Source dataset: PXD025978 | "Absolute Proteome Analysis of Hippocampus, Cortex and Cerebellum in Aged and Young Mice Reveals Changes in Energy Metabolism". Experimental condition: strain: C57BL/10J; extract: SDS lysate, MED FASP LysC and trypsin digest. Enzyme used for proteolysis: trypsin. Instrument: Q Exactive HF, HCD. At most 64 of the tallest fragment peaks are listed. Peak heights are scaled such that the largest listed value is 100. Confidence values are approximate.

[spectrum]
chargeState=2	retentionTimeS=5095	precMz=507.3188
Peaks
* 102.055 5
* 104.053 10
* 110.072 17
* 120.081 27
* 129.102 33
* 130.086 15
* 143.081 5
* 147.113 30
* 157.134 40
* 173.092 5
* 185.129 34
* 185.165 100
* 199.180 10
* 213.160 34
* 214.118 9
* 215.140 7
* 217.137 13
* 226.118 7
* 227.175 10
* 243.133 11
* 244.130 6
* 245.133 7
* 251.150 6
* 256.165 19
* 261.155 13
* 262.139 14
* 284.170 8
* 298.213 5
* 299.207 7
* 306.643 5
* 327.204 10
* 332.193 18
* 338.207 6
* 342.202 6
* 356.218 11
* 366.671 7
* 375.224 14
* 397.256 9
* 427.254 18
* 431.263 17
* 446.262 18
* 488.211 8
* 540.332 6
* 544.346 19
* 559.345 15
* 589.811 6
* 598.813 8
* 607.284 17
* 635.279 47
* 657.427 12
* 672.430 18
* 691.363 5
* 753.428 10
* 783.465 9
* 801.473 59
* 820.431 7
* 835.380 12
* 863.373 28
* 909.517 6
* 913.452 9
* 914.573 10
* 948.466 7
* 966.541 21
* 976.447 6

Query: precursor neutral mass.
Result 1012.623 Da; calc: (m/z − 1.00728) × 2.

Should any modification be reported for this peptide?
No, none.

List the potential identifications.
VIELLAIDK
Probability correct: 0.99

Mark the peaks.
102.055	imm. E
129.102	y1-18
130.086	y1-17
147.113	y1
185.165	a2
213.160	b2
244.130	y2-18
262.139	y2
298.213	internal-LLA
338.207	internal-IEL-18
342.202	b3
356.218	internal-IEL
375.224	y3
427.254	internal-ELLA
446.262	y4
559.345	y5
672.430	y6
783.465	y7-18
801.473	y7
Likely co-fragmented peptide: DRESFPMILVANK/3 at m/z 507.27, with y2 261.155, y3 332.193, y4 431.263, b4 488.211, y5 544.346, b5 635.279, y6 657.427, b7 863.373